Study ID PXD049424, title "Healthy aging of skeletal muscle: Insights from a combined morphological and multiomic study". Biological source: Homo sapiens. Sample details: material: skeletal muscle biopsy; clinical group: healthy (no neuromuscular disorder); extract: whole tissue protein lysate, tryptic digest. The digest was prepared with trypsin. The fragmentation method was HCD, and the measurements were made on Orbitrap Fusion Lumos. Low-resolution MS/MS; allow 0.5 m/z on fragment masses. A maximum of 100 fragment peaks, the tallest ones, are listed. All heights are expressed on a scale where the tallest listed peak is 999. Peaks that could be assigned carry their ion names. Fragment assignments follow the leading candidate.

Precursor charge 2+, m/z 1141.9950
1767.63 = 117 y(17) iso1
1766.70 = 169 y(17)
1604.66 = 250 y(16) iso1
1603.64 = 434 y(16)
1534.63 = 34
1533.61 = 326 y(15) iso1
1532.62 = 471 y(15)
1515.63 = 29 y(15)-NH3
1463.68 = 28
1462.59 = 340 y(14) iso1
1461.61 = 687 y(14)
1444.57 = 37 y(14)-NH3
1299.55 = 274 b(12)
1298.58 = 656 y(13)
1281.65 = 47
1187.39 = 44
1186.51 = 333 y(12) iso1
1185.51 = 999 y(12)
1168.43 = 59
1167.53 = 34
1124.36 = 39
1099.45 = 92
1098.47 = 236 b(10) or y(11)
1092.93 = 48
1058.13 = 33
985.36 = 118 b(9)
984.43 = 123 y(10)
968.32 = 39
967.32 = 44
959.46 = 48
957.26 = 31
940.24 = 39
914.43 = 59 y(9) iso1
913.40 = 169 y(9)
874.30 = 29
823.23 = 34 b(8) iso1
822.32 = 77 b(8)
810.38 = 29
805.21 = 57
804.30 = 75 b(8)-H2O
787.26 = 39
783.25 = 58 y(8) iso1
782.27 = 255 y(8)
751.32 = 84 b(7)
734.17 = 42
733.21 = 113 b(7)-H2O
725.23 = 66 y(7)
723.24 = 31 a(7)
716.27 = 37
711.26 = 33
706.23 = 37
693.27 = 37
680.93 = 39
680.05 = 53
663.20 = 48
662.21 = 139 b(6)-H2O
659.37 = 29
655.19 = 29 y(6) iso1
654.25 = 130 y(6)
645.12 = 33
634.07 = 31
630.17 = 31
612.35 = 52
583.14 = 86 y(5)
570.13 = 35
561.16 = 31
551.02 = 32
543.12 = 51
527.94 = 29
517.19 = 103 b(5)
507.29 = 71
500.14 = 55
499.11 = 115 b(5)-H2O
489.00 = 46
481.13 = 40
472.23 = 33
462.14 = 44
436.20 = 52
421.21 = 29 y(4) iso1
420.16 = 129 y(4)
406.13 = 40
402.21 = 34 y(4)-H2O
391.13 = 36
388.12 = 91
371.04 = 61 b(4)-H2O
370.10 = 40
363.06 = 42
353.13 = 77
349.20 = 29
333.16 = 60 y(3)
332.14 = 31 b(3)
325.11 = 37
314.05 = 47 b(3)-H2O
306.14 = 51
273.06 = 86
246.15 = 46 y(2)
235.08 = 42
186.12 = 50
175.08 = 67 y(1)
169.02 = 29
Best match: EDSGQYAAYISNAMGAAYSSAR - 0.90
Modifications: none
Chemical formula: C96H143N27O36S
Precursor error: -6.8 ppm
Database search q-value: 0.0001
Source protein: Obscurin (OBSCN, Q5VST9)
Position in protein: 5326-5347
Taxon: Homo sapiens
Residues whose order the peaks leave open: E1-S3, G4-Q5, S11-N12